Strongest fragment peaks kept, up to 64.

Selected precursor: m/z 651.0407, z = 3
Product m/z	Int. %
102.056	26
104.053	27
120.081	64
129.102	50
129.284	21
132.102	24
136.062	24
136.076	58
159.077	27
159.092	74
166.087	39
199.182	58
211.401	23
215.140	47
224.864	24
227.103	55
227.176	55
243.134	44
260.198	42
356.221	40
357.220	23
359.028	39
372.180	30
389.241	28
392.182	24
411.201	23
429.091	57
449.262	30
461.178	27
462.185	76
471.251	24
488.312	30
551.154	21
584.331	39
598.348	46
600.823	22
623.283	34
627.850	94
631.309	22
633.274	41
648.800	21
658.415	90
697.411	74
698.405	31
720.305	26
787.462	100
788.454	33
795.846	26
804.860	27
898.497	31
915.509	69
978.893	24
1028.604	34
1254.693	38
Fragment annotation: y2 +LK 260.198; y3 +E 389.241; y4 +V 488.312; y6 +GL 658.415; y7 +E 787.462; y8 +Q 915.509; y9 +L 1028.604; y11 +PE 1254.693; y11(2+) 627.850; b2 +LL 227.176; b3 +E 356.221; b5 +LE 598.348; b6 +V 697.411; y1-H2O 129.102; y8-NH3 898.497; y8-H2O(2+) 449.262; a2 199.182; int(ELE) 372.180; imm E 102.056
Possible identities: {"LLELEVPELQEGLVELK": "high, 99%"}
Theoretical neutral mass: 1950.0925 Da | Error: +4.0 ppm | Explained intensity: 44% | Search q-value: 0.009

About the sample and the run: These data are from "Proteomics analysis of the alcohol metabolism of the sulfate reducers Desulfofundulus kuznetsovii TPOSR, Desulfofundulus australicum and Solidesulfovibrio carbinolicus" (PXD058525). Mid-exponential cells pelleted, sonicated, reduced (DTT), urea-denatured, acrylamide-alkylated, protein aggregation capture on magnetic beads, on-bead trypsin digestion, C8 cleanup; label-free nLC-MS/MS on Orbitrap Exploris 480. Sample conditions: organism: Desulfofundulus kuznetsovii; strain: TPOSR; material: cells; genotype: wild type; treatment: electron donor: lactate (control); dose: 20 mM; time: mid-exponential phase; setting: 55 °C. The protease used was trypsin. MS/MS on Orbitrap Exploris 480, fragmentation by HCD.